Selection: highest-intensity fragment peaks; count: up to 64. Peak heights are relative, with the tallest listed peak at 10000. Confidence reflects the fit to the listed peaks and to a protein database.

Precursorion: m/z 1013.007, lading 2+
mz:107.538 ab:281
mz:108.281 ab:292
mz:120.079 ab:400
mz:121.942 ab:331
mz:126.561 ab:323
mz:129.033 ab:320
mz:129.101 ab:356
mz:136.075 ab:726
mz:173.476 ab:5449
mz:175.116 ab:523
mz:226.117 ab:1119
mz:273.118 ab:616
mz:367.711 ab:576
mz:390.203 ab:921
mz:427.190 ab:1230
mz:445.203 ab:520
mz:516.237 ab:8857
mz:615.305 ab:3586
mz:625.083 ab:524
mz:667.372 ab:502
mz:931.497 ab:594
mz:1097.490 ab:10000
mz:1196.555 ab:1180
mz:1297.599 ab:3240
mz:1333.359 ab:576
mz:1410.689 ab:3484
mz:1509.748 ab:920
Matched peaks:
175.116 → y(1)+ +R
390.203 → y(3)+ +SQ
1097.490 → y(9)+
1196.555 → y(10)+ +V
1297.599 → y(11)+ +T
1410.689 → y(12)+ +I
1509.748 → y(13)+ +V
445.203 → b(4)+
516.237 → b(5)+ +A
615.305 → b(6)+ +V
226.117 → b(2)-H2O+
427.190 → b(4)-H2O+
273.118 → internal SNA
120.079 → Imm-F
136.075 → Imm-Y
Peptide: (carb)-TVSNAVITVPAYFNDSQR [40%]
Observed mass: 2023.999 Da

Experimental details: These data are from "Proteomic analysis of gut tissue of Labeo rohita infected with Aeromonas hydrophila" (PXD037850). Material from Labeo rohita was analysed. Digestion of the proteins employed trypsin. Data were collected with HCD fragmentation on Orbitrap Fusion.